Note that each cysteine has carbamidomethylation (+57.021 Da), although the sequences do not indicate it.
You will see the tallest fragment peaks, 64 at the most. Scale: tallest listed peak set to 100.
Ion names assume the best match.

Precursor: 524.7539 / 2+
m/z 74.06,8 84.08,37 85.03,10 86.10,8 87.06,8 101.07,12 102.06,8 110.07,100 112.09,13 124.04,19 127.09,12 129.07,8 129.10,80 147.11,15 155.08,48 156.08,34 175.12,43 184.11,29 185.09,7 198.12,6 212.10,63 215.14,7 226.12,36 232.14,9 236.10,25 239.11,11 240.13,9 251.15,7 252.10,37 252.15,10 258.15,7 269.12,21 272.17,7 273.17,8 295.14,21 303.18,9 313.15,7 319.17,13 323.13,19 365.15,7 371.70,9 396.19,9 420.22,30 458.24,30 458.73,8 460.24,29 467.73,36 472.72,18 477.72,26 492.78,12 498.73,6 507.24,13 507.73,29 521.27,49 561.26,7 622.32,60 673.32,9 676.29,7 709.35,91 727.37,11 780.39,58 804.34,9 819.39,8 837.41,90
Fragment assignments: y1 +R = 175.12, y2 +G = 232.14, y3 +S = 319.17, y4 +T = 420.22, y5 +T = 521.27, y6 +T = 622.32, y7 +S = 709.35, y8 +A = 780.39, y9 +G = 837.41, y10++ +P = 467.73, b2 +NP = 212.10, b3 +G = 269.12, y9-H2O = 819.39, y10-H2O++ = 458.73, b3-NH3 = 252.10, b4-NH3 = 323.13, a1 = 87.06, a2 = 184.11, internal-GA-CO = 101.07, internal-PG-CO = 127.09, internal-GA = 129.07, internal-PG = 155.08, internal-PGA = 226.12, internal-PGAS = 313.15, imm T = 74.06, imm R-NH3 = 112.09
Proposed peptide: NPGASTTTSGR (confidence 0.99)
PTMs: none
Molecular formula: C40H69N15O18
Monoisotopic mass: 1047.4945 Da
Precursor error: -1.2 ppm
Matched intensity: 55%
Bonds covered: 10 of 10
Species: Canis lupus
Order taken from the database: none

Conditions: This one is from Canis lupus familiaris. Peptides were generated by digestion with trypsin. The experiment used Q Exactive Plus as its mass spectrometer.